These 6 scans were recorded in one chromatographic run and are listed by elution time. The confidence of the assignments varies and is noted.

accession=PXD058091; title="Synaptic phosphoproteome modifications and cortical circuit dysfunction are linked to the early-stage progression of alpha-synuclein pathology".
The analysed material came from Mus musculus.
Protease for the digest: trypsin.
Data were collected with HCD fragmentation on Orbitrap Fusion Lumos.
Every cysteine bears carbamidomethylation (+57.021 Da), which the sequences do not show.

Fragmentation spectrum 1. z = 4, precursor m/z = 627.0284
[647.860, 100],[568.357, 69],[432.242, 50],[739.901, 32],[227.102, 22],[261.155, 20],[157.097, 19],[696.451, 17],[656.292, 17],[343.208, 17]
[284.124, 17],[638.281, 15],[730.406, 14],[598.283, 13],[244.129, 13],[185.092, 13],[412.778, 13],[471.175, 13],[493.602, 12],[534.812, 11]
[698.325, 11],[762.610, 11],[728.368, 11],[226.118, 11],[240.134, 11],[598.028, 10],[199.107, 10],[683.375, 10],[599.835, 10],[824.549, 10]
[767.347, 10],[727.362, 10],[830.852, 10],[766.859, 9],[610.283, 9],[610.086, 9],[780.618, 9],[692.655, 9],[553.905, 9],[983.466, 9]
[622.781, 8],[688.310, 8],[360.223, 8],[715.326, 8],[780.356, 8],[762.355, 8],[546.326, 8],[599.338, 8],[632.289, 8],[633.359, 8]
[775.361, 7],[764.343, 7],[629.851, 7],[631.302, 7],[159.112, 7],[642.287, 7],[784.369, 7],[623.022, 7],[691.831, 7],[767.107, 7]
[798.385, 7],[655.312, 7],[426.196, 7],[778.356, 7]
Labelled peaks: y2-NH3 at 244.129; y2 at 261.155; y3 at 360.223; b4-H2O at 426.196; y5 at 546.326; prec-NH3^4+ at 622.781; y6 at 633.359; y7 at 730.406; b8-H2O at 778.356
Proposed peptide: QSVEASGHHAHHQSDS(ph)PSSVVNK - very weak, 25% / QS(ph)VEASGHHAHHQSDSPSSVVNK - very weak, 20% / QSVEAS(ph)GHHAHHQSDSPSSVVNK - very weak, 5% / QSVEASGHHAHHQS(ph)DSPSSVVNK - very weak, 5%
The fragments leave the site open.

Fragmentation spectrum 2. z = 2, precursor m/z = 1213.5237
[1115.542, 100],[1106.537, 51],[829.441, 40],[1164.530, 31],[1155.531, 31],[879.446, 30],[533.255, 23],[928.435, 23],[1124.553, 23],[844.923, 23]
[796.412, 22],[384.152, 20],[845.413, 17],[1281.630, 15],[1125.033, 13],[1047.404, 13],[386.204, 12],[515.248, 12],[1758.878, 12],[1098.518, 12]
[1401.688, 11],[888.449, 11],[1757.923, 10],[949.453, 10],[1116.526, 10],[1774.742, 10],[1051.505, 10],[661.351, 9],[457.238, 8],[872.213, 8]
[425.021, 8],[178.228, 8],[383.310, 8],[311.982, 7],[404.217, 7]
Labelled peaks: b4-H2O at 384.152; y3-H2O at 386.204; y3 at 404.217; y4-H2O at 515.248; y4 at 533.255; y5 at 661.351; y15-H3PO4^2+ at 796.412; y7 at 829.441; y15^2+ at 845.413; y17-H3PO4^2+ at 928.435; b10-H3PO4 at 949.453; prec-H3PO4^2+ at 1164.530; y12-H3PO4 at 1281.630
Proposed peptide: ENSAAPS(ph)PGRPQSAS(ph)PAKEEQK - moderate, 75% / ENSAAPS(ph)PGRPQS(ph)ASPAKEEQK - very weak, 10%
The fragments leave the site open.
Protein: Paralemmin-1 (Palm, Q9Z0P4); Protein positions: 110-131; Protein's organism: Mus musculus

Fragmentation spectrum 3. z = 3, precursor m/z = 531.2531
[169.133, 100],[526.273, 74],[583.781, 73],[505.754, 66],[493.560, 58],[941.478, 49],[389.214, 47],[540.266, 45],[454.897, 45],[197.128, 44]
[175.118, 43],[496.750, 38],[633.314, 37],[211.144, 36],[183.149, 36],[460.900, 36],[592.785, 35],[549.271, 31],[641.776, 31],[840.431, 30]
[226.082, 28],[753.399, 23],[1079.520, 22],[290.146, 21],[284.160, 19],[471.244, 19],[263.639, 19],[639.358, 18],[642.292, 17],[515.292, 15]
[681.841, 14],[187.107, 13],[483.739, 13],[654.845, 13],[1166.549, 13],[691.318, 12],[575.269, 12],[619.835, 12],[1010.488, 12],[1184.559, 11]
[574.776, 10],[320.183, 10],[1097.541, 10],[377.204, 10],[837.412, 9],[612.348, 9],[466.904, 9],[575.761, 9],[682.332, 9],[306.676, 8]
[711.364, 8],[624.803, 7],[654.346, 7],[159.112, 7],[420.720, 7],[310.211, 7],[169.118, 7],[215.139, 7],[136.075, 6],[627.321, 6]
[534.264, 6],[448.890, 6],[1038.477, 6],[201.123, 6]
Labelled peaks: VS-CO internal at 159.112; PV-CO internal at 169.133; y1 at 175.118; a2 at 183.149; VS internal at 187.107; PV internal at 197.128; b2 at 211.144; y4^2+ at 263.639; PVS internal at 284.160; y2 at 290.146; b3 at 310.211; y5^2+ at 320.183; y6^2+ at 377.204; y3 at 389.214; y7^2+ at 420.720; y8^2+ at 471.244; y13^3+ at 493.560; y9-H3PO4^2+ at 505.754; y4 at 526.273; y10-H3PO4^2+ at 549.271; y11-H3PO4^2+ at 592.785; y5 at 639.358; y11^2+ at 641.776; b7-H3PO4 at 654.346; y6 at 753.399; y7 at 840.431; y8 at 941.478; y9-H3PO4 at 1010.488; y10-H3PO4 at 1097.541; y11-H3PO4 at 1184.559
Proposed peptide: LPVSSS(ph)TSNLHVDR - strong, 90% / LPVSS(ph)STSNLHVDR - very weak, 5%
The fragments leave the site open.
Modifications: phosphorylation on S6; Matched intensity: 61%; Protein: Tetratricopeptide repeat protein 7B (Ttc7b, E9Q6P5); Protein positions: 155-168; Protein's organism: Mus musculus; Order taken from the database: S4-S6

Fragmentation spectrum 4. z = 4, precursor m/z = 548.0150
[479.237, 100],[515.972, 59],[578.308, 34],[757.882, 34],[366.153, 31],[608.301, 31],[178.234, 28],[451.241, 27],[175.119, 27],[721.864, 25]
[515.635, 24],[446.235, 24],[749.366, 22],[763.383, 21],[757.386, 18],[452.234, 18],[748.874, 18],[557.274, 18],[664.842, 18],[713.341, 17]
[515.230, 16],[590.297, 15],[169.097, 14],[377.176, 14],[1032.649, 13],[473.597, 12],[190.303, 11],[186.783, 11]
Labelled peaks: y1 at 175.119; b5 at 366.153; y4 at 446.235; a6 at 451.241; b6 at 479.237; b7 at 578.308; y11-H3PO4^2+ at 608.301; y12-H3PO4^2+ at 664.842; y13-H3PO4^2+ at 721.864; y14-H3PO4^2+ at 757.386; y14-H3PO4^2+ iso1 at 757.882; b9 at 763.383
Proposed peptide: HGGGGIVANLSEQS(ph)LKDGVDR - weak, 45% / HGGGGIVANLS(ph)EQSLKDGVDR - weak, 45%
The fragments leave the site open.
Protein: Protein phosphatase 1 regulatory subunit 7 (Ppp1r7, Q3UM45); Protein positions: 35-55; Protein's organism: Mus musculus

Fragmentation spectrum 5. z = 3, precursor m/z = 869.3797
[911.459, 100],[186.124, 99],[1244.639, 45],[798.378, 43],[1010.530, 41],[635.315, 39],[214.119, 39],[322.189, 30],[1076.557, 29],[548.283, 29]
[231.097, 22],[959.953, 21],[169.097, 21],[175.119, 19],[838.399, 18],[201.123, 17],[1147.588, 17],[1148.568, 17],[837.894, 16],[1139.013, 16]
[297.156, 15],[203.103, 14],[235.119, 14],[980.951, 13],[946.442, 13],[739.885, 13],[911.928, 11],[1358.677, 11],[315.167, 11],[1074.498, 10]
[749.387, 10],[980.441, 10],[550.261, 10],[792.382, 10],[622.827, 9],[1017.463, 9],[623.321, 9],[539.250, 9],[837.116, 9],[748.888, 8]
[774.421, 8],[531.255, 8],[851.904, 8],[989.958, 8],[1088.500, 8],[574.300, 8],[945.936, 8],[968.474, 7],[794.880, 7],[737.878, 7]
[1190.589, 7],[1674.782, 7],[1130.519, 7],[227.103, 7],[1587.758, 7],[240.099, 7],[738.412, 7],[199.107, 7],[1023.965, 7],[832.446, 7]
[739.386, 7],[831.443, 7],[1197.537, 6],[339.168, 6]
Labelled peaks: y1 at 175.119; a2 at 186.124; PE-CO internal at 199.107; VT internal at 201.123; TE-CO internal at 203.103; b2 at 214.119; PE internal at 227.103; TE internal at 231.097; PH internal at 235.119; b3-H2O at 297.156; b3 at 315.167; y2 at 322.189; y4-NH3 at 531.255; y4 at 548.283; y9^2+ at 574.300; y10^2+ at 622.827; y5 at 635.315; y6 at 798.378; y15^2+ at 837.894; y15^2+ iso1 at 838.399; y7 at 911.459; y17-H3PO4^2+ at 945.936; y17-H3PO4^2+ iso1 at 946.442; b19-H3PO4^2+ at 980.951; y8 at 1010.530; y9 at 1147.588; y22-H3PO4^2+ at 1197.537; y10 at 1244.639; y11 at 1358.677; y14 at 1587.758; y15 at 1674.782
Proposed peptide: NVTESSS(ph)FSGGDNPHVLYSPEFR - weak, 55% / NVTESS(ph)SFSGGDNPHVLYSPEFR - very weak, 25% / NVTES(ph)SSFSGGDNPHVLYSPEFR - very weak, 20%
The fragments leave the site open.
Protein: Myelin-associated glycoprotein (Mag, P20917); Protein positions: 541-563; Protein's organism: Mus musculus

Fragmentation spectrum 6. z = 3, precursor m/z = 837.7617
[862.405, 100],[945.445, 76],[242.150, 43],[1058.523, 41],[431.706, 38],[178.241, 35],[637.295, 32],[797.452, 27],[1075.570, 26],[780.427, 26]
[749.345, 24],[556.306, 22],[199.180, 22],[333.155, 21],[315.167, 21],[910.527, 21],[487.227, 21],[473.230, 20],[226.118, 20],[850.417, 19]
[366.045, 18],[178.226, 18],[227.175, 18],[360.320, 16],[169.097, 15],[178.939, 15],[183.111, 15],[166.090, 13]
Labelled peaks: IL-CO internal at 199.180; PQ internal at 226.118; IL internal at 227.175; b2 at 242.150; GSGI internal at 315.167; FAN internal at 333.155; y8^2+ at 431.706; y9-H3PO4^2+ at 473.230; b6 at 556.306; y6 at 637.295; b8-NH3 at 780.427; b8 at 797.452; y8 at 862.405; b9 at 910.527; y9-H3PO4 at 945.445; y10-H3PO4 at 1058.523
Proposed peptide: IQGSGILQLFANLLT(ph)PQASCTAK - strong, 90%
Modifications: phosphorylation on T15; Matched intensity: 70%; Order taken from the database: I1-Q2, G3-I6, L7-Q8, F10-T15, P16-Q17, A18-K23